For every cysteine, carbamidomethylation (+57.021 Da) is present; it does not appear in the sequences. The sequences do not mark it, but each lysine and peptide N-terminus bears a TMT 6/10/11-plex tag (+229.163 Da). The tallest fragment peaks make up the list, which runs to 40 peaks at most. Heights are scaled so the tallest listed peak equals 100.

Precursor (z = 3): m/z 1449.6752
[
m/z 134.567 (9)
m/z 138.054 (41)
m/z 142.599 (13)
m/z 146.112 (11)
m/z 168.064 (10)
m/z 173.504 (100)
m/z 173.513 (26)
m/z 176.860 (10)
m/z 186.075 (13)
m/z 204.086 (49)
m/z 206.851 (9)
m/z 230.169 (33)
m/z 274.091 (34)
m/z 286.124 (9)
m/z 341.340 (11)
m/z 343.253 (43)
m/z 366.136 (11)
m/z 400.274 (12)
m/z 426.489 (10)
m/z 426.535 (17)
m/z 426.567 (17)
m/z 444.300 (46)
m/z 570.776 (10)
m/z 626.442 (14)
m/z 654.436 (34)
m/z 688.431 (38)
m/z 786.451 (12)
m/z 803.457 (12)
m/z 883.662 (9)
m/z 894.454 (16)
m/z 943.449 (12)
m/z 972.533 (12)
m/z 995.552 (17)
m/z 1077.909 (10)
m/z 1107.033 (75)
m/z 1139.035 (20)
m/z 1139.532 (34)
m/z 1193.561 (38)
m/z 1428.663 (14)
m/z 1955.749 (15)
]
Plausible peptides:
  LTPLPEDNSMNVDQDGDPSDRM[+15.9949]EVQEQEEDISSLIR (tentative, 55%)
  something else (tentative, 45%)
Observed mass: 4346.004 Da
Identified fragments:
m/z 1107.033: y19-64^2
m/z 444.300: b2
m/z 343.253: b1
m/z 688.431: y6
m/z 1139.532: y19^2 isotope
m/z 654.436: b4
m/z 230.169: whole tag
m/z 1139.035: y19^2
m/z 995.552: b7
m/z 626.442: a4
m/z 803.457: y7

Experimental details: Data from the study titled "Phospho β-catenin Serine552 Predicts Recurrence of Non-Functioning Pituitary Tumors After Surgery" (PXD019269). The sample was sourced from Homo sapiens. Recorded for this sample: material: pituitary tumour tissue; clinical group: non-functioning pituitary tumour; extract: TiO2 phosphopeptide enrichment; tmt channels: non-invasive/non-recurrent (126), invasive (127, 129), recurrent (130); fraction: bRPLC fraction 12. Digestion protease: trypsin. The instrument in this experiment was LTQ Orbitrap; ions were fragmented by HCD.